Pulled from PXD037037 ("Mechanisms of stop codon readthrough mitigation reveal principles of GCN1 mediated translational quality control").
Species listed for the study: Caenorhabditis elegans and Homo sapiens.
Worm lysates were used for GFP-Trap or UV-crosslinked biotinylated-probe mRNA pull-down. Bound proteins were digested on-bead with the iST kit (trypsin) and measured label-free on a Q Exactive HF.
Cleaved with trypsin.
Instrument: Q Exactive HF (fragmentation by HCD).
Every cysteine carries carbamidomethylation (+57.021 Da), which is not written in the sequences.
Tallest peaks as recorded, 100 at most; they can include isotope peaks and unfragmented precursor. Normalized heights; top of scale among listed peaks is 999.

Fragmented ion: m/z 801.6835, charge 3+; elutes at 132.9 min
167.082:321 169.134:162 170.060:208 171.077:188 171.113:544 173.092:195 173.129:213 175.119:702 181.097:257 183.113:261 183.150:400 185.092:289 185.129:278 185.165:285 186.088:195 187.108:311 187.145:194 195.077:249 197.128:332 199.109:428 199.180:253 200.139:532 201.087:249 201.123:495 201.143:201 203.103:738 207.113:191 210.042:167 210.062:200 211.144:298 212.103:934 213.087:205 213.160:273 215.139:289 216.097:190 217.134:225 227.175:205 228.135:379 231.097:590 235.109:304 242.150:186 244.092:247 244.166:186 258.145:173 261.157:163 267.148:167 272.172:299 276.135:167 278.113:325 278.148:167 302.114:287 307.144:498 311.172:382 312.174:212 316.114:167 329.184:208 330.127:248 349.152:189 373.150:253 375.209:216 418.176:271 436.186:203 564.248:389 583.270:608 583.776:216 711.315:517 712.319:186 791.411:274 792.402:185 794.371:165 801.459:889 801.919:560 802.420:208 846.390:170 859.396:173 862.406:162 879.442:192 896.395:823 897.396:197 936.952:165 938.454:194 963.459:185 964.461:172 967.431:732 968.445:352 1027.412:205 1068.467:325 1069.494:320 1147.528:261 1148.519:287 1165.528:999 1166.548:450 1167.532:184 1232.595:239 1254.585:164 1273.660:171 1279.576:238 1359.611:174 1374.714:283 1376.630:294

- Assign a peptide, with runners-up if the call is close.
  TEWDAYNFPNPTAGQFQECK, probability 99%

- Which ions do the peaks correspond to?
  y2 = 307.144, y3 = 436.186, y4 = 564.248, y5 = 711.315, y7 = 896.395, y8 = 967.431, y10 = 1165.528, y10 2+ = 583.270, y11 = 1279.576, y12 = 1376.630, b2 = 231.097, b8 = 1027.412, y3-H2O = 418.176, y10-H2O = 1147.528, y12-NH3 = 1359.611, b2-H2O = 213.087, a2 = 203.103, internal AYN = 349.152, internal WDA = 373.150, y10 2+ iso1 = 583.776, y5 iso1 = 712.319, y7 iso1 = 897.396